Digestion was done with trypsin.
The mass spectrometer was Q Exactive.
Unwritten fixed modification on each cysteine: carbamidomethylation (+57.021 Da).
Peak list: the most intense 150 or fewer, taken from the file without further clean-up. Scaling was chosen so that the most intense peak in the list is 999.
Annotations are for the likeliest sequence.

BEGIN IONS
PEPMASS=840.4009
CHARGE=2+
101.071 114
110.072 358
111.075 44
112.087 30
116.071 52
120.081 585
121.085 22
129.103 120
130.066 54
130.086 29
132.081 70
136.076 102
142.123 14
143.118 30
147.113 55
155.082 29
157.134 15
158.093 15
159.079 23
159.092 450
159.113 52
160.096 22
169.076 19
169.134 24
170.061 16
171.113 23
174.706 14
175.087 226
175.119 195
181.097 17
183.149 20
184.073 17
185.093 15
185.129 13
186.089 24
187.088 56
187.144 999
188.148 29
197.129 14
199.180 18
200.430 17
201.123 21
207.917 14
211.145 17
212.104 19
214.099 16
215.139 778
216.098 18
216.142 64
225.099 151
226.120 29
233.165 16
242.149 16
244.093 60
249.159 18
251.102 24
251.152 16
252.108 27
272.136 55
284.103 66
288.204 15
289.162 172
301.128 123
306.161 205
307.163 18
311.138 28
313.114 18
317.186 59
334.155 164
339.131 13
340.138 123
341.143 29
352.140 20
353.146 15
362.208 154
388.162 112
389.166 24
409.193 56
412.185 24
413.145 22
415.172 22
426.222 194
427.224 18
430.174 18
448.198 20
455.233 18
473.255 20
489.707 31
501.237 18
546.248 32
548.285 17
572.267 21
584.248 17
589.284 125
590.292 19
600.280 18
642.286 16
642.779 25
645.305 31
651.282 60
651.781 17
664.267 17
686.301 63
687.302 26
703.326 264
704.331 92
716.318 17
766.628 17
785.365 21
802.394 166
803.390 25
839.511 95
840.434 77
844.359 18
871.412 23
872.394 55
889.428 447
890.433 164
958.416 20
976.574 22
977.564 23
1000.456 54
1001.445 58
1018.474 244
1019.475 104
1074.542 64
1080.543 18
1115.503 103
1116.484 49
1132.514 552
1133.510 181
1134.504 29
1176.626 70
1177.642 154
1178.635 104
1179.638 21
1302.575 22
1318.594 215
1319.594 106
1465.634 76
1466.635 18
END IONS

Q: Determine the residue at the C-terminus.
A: Arginine [R].

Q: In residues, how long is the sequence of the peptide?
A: The peptide is 13 residues long.

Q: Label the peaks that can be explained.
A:
- 175.12: y1
- 289.16: y2
- 426.22: y3
- 589.28: y4
- 703.33: y5
- 802.39: y6
- 889.43: y7
- 1018.47: y8
- 1132.51: y9
- 1318.59: y10
- 215.14: b2
- 362.21: b3
- 548.29: b4
- 158.09: y1-NH3
- 272.14: y2-NH3
- 409.19: y3-NH3
- 686.30: y5-NH3
- 785.37: y6-NH3
- 871.41: y7-H2O
- 872.39: y7-NH3
- 1000.46: y8-H2O
- 1001.45: y8-NH3
- 651.28: y10-NH3 2+
- 197.13: b2-H2O
- 645.31: b5-NH3
- 187.14: a2
- 216.10: internal-NE-CO
- 244.09: internal-NE
- 252.11: internal-HN
- 301.13: internal-WN
- 306.16: internal-FW-CO
- 334.16: internal-FW
- 415.17: internal-NYH
- 430.17: internal-WNE
- 448.20: internal-FWN
- 110.07: imm(H)
- 112.09: imm(R-NH3)
- 120.08: imm(F)
- 136.08: imm(Y)
- 159.09: imm(W)
- 111.08: imm(H) isotope
- 121.09: imm(F) isotope
- 160.10: imm(W) isotope
- 188.15: a2 isotope
- 216.14: b2 isotope
- 307.16: internal-FW-CO isotope
- 427.22: y3 isotope
- 590.29: y4 isotope
- 651.78: y10-NH3 2+ isotope
- 687.30: y5-NH3 isotope
- 704.33: y5 isotope
- 803.39: y6 isotope
- 890.43: y7 isotope
- 1019.48: y8 isotope
- 1133.51: y9 isotope
- 1134.50: y9 2nd isotope
- 1319.59: y10 isotope

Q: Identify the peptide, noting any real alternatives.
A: TLFWNESVNYHNR - 99%

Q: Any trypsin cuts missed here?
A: No.

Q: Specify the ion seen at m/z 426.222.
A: Peak m/z 426.222 -> y3: the last 3 residues (HNR), charge 1+.

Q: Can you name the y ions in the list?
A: y1, y2, y3, y4, y5, y6, y7, y8, y9 and y10.